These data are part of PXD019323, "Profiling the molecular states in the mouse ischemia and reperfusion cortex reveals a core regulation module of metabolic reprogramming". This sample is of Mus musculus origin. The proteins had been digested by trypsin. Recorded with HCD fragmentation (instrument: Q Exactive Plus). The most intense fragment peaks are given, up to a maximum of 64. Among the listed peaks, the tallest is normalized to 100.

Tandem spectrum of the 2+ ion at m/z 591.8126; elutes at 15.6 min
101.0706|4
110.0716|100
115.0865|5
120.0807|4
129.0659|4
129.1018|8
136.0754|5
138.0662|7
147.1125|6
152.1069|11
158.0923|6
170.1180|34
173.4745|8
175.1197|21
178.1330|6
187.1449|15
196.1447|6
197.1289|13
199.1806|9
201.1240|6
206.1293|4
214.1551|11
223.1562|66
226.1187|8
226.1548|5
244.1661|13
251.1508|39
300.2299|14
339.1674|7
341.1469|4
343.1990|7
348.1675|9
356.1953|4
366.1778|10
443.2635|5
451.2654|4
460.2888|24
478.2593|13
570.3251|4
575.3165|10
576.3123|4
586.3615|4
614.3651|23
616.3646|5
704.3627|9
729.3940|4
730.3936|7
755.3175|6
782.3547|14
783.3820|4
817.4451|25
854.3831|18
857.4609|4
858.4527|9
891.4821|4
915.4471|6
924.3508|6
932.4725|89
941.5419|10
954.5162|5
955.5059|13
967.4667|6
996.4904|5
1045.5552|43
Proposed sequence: HLDIEDK(hib)AR (90%)
Calculated mass: 1181.6041 Da
Precursor mass error: +5.6 ppm
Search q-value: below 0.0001
Protein match: Coiled-coil-helix-coiled-coil-helix domain containing 3 (Chchd3, D3Z0L4)
Location: 122-130
Organism: Mus musculus
Measured neutral mass: 1181.611 Da
Order not shown by the fragments: K7-A8
Interpreted peaks: [(110.0716, "Imm-H"), (158.0923, "y1-17"), (175.1197, "y1"), (223.1562, "a2"), (251.1508, "b2"), (348.1675, "b3-18"), (366.1778, "b3"), (443.2635, "y3-17"), (460.2888, "y3"), (575.3165, "y4"), (704.3627, "y5"), (817.4451, "y6"), (915.4471, "y7-17"), (932.4725, "y7"), (1045.5552, "y8")]